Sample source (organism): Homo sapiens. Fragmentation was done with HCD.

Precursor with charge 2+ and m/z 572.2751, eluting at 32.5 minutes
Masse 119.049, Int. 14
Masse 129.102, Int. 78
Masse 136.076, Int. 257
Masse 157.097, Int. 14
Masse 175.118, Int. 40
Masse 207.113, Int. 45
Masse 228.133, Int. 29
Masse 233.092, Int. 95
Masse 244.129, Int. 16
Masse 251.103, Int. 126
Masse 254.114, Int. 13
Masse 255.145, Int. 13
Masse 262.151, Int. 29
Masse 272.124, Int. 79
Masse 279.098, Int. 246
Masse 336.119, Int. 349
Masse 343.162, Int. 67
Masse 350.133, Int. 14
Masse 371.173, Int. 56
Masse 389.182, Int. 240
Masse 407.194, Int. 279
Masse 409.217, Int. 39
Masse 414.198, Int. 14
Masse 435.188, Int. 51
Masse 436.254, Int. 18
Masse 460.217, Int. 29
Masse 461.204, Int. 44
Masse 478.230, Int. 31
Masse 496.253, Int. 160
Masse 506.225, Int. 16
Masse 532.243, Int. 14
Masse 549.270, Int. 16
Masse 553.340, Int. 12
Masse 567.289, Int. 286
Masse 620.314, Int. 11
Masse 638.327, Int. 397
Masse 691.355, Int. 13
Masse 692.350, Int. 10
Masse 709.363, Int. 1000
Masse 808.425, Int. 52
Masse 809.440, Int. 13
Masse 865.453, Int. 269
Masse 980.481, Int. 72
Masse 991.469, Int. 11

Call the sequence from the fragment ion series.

The precursor has m/z 572.2751 and charge 2+, which gives a neutral mass of 1142.536 Da.

With water plus a proton (19.018) as the starting point, the y ladder from the C-terminus reads:
y1 175.118: +156.100 = R
y2 262.151: +87.033 = S
y3 409.217: +147.066 = F
y4 496.253: +87.036 = S
y5 567.289: +71.036 = A
y6 638.327: +71.038 = A
y7 709.363: +71.036 = A
y8 808.425: +99.062 = V
y9 865.453: +57.028 = G
y10 980.481: +115.028 = D
What is left from the last y ion to MH+: 163.06 = Y

Reading from the N-terminal end, the b series starts at a proton (1.007):
b2 279.098: +278.091 = a gap that could be D + Y, or F + M, or M + M(+15.99)
b3 336.119: +57.021 = G
b4 435.188: +99.069 = V
b5 506.225: +71.037 = A

The peptide matched here is YDGVAAASFSR; its mass is calculated as 1142.536 Da.

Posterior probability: 99%
Matched peaks: 175.118 y1; 262.151 y2; 409.217 y3; 496.253 y4; 567.289 y5; 638.327 y6; 709.363 y7; 808.425 y8; 865.453 y9; 980.481 y10; 279.098 b2; 336.119 b3; 435.188 b4; 506.225 b5; 620.314 y6-H2O; 691.355 y7-H2O; 251.103 a2; 407.194 a4; 478.230 a5; 129.102 int GV-CO; 157.097 int GV; 228.133 int GVA; 272.124 int DGV; 343.162 int DGVA; 136.076 immonium Y